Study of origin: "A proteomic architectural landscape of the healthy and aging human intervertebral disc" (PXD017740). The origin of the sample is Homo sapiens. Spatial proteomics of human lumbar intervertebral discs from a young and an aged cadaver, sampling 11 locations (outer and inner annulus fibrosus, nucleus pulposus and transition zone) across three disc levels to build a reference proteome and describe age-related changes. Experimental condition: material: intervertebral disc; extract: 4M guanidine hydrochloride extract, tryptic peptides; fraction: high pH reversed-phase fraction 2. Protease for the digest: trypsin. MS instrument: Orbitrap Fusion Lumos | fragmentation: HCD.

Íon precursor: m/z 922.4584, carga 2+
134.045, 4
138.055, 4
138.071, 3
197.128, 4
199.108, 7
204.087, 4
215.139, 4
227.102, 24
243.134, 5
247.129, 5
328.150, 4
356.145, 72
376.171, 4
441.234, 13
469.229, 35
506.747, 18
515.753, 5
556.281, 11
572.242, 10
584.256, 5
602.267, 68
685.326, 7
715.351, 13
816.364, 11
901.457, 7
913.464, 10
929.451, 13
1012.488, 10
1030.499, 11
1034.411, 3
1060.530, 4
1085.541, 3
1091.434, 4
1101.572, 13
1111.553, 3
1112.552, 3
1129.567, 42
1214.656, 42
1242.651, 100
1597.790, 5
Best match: RGNEDIMITVIPEEID
Confidence: 99%
Next best: none in contention
Modifications: none | Explained intensity: 91% | Bond coverage: 10 of 15 | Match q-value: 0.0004 | Organism: Homo sapiens | Precursor neutral mass: 1842.902 Da | Termini: one end was not made by the enzyme | Order taken from the database: R1-D5, P12-E13
Peak annotations:
| m/z | ion |
|---|---|
| 134.045 | y1+ |
| 247.129 | y2+ |
| 376.171 | y3+ |
| 602.267 | y5+ |
| 715.351 | y6+ |
| 572.242 | b5+ |
| 685.326 | b6+ |
| 816.364 | b7+ |
| 929.451 | b8+ |
| 1030.499 | b9+ |
| 515.753 | b9++ |
| 1129.567 | b10+ |
| 1242.651 | b11+ |
| 1597.790 | b14+ |
| 584.256 | y5-H2O+ |
| 1012.488 | b9-H2O+ |
| 506.747 | b9-H2O++ |
| 1111.553 | b10-H2O+ |
| 556.281 | b10-H2O++ |
| 901.457 | a8+ |
| 1101.572 | a10+ |
| 1214.656 | a11+ |
| 197.128 | int. IT-H2O |
| 199.108 | int. PE-CO |
| 215.139 | int. IT |
| 227.102 | int. PE |
| 243.134 | int. EI |
| 356.145 | int. PEE |
| 469.229 | int. IPEE |
| 1112.552 | b10-H2O+ isotope |